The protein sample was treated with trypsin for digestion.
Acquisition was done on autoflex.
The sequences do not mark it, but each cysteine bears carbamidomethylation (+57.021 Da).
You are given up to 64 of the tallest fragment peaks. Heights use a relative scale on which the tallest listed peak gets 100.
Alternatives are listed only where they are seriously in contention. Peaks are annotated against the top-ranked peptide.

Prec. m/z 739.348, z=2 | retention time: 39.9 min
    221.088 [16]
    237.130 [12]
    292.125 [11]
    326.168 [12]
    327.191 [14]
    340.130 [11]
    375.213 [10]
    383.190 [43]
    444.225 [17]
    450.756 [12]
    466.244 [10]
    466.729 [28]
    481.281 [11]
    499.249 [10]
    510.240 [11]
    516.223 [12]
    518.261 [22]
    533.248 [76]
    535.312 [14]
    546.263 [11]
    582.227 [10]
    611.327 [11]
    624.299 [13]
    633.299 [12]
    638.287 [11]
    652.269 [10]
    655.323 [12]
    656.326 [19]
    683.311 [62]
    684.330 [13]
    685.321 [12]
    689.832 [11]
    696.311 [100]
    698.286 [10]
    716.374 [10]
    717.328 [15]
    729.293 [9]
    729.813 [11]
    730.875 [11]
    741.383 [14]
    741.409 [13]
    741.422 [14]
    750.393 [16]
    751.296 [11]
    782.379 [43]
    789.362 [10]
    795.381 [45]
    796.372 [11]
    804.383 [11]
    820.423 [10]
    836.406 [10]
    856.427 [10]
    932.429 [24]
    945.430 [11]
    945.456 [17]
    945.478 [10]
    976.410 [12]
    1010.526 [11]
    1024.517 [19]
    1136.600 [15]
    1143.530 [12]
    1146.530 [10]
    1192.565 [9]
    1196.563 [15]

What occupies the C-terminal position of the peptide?
That is arginine (R).

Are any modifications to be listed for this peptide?
Yes. Reportable: cyclisation to pyroglutamate on the N-terminus.

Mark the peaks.
533.248  y4
696.311  y5
795.381  y6
932.429  y7
466.729  y7(2+)
633.299  y10(2+)
326.168  b3
383.190  b4
546.263  b5
683.311  b6
782.379  b7
945.456  b8
1143.530  b10
516.223  y4-17
624.299  y10-18(2+)
518.261  a5

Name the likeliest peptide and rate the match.
[Gln->pyro-Glu]-QTLGYHVYPTCR, probability 0.99

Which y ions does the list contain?
y4, y5, y6, y7 and y10.

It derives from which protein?
Nardilysin (NRDC, O43847), residues 956 to 967.

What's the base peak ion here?
Ion y5 is the peak at m/z 696.311: the last 5 residues (YPTCR), charge 1+.

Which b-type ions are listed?
b3, b4, b5, b6, b7, b8 and b10.